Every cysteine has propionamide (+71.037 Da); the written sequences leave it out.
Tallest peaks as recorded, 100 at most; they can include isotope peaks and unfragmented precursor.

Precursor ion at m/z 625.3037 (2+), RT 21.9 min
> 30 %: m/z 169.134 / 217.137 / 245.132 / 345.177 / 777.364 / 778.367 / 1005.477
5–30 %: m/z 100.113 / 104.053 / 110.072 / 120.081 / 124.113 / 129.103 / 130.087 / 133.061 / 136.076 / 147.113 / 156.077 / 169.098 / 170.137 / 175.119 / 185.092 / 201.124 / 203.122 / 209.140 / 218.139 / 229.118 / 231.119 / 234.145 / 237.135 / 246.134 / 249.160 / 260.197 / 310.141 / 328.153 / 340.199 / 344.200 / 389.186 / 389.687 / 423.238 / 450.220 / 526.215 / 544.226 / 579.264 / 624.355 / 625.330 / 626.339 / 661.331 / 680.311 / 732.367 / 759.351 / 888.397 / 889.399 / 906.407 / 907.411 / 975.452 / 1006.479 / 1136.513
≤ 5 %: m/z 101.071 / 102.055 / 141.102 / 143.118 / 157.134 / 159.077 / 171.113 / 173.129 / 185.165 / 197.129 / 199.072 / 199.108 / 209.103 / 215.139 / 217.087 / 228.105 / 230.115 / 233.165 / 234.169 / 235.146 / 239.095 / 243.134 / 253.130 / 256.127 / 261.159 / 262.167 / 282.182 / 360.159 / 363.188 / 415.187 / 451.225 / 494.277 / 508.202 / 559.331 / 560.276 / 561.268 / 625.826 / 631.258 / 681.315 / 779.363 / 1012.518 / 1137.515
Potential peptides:
1. LMVEPTESESK [99%]
Calculated mass: 1248.5908 Da
Matched intensity: 62%
Neutral mass: 1248.593 Da
Peptide ends: one end was not made by the enzyme
Order taken from the database: none
Fragment ions: E immonium 102.055; M immonium 104.053; y1-18 129.103; y1-17 130.087; y1 147.113; int(PT-28) 171.113; int(PT) 199.108; int(VE-28) 201.124; int(MV-28) 203.122; a2 217.137; a2 M+1 218.139; int(VE) 229.118; int(MV) 231.119; y2 234.145; y2 M+1 235.146; b2 245.132; b2 M+1 246.134; int(EPT-18) 310.141; int(EPT) 328.153; b3 344.200; y3-18 345.177; int(MVE) 360.159; y3 363.188; y7^2 389.186; y7^2 M+1 389.687; y4 450.220; y4 M+1 451.225; int(PTESE) 544.226; y5 579.264; int(PTESES) 631.258; y6 680.311; y6 M+1 681.315; y7-18 759.351; y7 777.364; y7 M+1 778.367; y8-18 888.397; y8-18 M+1 889.399; y8 906.407; y8 M+1 907.411; y9 1005.477; y9 M+1 1006.479; y10 1136.513; y10 M+1 1137.515

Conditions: Proteins were digested with trypsin. What were the spectra measured on? Q Exactive.